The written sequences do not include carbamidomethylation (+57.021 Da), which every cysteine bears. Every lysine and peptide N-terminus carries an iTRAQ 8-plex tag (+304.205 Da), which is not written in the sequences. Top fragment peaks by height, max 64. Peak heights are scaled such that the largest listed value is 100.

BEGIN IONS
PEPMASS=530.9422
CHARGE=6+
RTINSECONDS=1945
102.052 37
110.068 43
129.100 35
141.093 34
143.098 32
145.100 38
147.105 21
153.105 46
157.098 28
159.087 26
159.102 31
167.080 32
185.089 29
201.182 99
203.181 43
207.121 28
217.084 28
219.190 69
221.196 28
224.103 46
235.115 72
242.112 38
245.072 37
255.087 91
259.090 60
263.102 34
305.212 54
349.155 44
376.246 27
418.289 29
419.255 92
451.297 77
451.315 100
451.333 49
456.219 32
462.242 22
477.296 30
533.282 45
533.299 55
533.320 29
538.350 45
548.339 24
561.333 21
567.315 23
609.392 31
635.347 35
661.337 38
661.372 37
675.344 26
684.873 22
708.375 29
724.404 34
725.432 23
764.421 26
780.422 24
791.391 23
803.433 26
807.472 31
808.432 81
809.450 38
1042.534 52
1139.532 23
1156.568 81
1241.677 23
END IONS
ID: NNAGFPHNIVFDEDEIPSGVDASK (90%)
Mods: only the fixed ones
Calculated monoisotopic mass: 3179.5985 Da
Mass error: +3.5 ppm
Explained intensity: 31%
Bonds covered: 11 of 23
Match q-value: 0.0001
Precursor neutral mass: 3179.610 Da
Fragment annotation:
- 224.103: internal-PSG-H2O
- 242.112: internal-PSG
- 305.212: intact tag
- 419.255: b1
- 451.315: y1
- 533.299: b2
- 538.350: y2
- 609.392: y3
- 635.347: b9 2+
- 684.873: b10 2+
- 724.404: y4
- 791.391: b5-NH3
- 808.432: b5
- 1042.534: b7
- 1139.532: b8-NH3
- 1156.568: b8

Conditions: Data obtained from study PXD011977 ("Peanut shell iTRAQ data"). The biological material was derived from Arachis hypogaea. The sample: run type: fraction series; material: shell; extract: high-pH reversed-phase peptide fraction; itraq channels: mixed treatment conditions. The enzyme used for digestion was trypsin. Mass spectrometer: TripleTOF 5600.